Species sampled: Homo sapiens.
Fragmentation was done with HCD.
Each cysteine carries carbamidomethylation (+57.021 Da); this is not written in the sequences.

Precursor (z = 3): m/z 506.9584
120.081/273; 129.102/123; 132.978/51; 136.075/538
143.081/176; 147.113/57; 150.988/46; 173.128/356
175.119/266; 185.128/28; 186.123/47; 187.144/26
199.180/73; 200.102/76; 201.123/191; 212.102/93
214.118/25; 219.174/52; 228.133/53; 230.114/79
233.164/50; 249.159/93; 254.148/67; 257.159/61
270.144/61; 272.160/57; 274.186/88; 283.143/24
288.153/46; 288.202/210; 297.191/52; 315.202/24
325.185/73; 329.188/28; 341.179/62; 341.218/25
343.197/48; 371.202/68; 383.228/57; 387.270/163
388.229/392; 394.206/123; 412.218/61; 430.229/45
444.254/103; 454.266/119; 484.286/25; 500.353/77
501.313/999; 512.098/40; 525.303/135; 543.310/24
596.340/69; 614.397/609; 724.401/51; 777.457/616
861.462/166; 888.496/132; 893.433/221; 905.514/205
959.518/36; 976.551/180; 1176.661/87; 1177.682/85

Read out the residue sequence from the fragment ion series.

Precursor (3+) at m/z 506.9584: neutral mass 1517.853 Da.

From the C-terminus, the y series, with water plus one proton (19.018) as its origin:
y1 175.119: +156.101 = R
y2 274.186: +99.067 = V
y3 388.229: +114.043 = N
y4 501.313: +113.084 = L/I
y5 614.397: +113.084 = L/I
y6 777.457: +163.060 = Y
y7 905.514: +128.057 = Q
y8 976.551: +71.037 = A
y10 1176.661: +200.110 = possibly L/I + S, or T + V (order not shown)
Final y -> MH+: 342.20 = possibly R + W (order not shown)

b series, read from the N-terminus, starting from a proton (1.007):
b2 143.081: +142.074 = perhaps A + A
b3 230.114: +87.033 = S
b4 343.197: +113.083 = L/I
b5 430.229: +87.032 = S
b6 543.310: +113.081 = L/I

These singly charged ions give only part of the sequence: <142.074>SLSLAQYLLNVR. Each L may be isoleucine.

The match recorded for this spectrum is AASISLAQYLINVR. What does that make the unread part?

Gap 142.074 -> AA (142.074)
Peptide mass: 1517.857 Da (calculated).

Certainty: 0.99
Annotated peaks: 136.075 = immonium Y; 143.081 = b2+; 173.128 = internal SI-CO; 175.119 = y1+; 185.128 = internal LA; 186.123 = internal NV-CO; 200.102 = internal AQ; 201.123 = internal SI; 212.102 = b3-H2O+; 214.118 = internal NV; 228.133 = internal IN; 230.114 = b3+; 254.148 = internal ASI-H2O; 257.159 = y2-NH3+; 270.144 = internal SIS-H2O; 272.160 = internal ASI; 274.186 = y2+; 288.153 = internal SIS; 315.202 = a4+; 325.185 = b4-H2O+; 341.218 = internal LIN; 343.197 = b4+; 371.202 = y3-NH3+; 388.229 = y3+; 412.218 = b5-H2O+; 430.229 = b5+; 484.286 = y4-NH3+; 501.313 = y4+; 525.303 = b6-H2O+; 543.310 = b6+; 596.340 = b7-H2O+; 614.397 = y5+; 724.401 = b8-H2O+; 777.457 = y6+; 888.496 = y7-NH3+; 905.514 = y7+; 959.518 = y8-NH3+; 976.551 = y8+; 1176.661 = y10+